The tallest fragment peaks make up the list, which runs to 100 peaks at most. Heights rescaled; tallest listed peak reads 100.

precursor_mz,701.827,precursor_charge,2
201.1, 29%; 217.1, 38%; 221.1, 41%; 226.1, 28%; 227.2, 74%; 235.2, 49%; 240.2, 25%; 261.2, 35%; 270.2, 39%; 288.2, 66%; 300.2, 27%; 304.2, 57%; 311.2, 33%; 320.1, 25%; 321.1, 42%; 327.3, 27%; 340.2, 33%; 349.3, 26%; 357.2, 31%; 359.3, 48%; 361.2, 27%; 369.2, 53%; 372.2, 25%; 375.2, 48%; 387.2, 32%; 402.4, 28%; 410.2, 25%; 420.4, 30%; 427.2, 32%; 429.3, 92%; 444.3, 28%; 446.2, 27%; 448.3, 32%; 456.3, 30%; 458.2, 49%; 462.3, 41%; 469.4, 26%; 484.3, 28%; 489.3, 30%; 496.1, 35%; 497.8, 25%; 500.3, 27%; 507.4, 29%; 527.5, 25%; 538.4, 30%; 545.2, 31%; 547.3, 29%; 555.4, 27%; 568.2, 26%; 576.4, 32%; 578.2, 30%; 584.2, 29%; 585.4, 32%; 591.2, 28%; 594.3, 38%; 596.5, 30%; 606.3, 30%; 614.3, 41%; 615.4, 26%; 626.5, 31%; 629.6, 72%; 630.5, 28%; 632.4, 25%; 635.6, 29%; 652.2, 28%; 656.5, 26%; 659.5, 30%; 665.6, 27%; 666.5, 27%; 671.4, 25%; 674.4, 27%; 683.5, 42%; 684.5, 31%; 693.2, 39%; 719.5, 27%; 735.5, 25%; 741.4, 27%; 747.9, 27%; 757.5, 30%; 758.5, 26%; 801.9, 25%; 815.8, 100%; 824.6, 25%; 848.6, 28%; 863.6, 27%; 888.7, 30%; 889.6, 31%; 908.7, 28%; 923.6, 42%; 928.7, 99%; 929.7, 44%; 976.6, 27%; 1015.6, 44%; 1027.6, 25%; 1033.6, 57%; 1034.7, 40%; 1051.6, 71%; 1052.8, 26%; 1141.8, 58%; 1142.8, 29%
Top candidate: AVSEASSSFGAGYVA, probability 40%
Precursor neutral mass: 1401.639 Da
Peaks accounted for:
- b12+, 1051.6
- b4-H2O+, 369.2
- b5+, 458.2
- b10+, 923.6
- y5-H2O+, 462.3
- parent-H2O++, 693.2
- b4+, 387.2
- b6+, 545.2
- b11-H2O+, 976.6
- b8+, 719.5
- b12+ M+1, 1052.8
- b3-H2O+, 240.2
- b7+, 632.4

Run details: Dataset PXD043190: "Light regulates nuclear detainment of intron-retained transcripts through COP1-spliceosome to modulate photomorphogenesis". Sample source (organism): Arabidopsis thaliana. The sample: genotype: DCS4 overexpression (Flag tag); treatment: immunoprecipitation bait DCS4 (Flag tag). Enzyme used for proteolysis: trypsin. Precursors were fragmented using HCD; instrument: Orbitrap Fusion. Expect fragment mass errors of up to 0.5 m/z.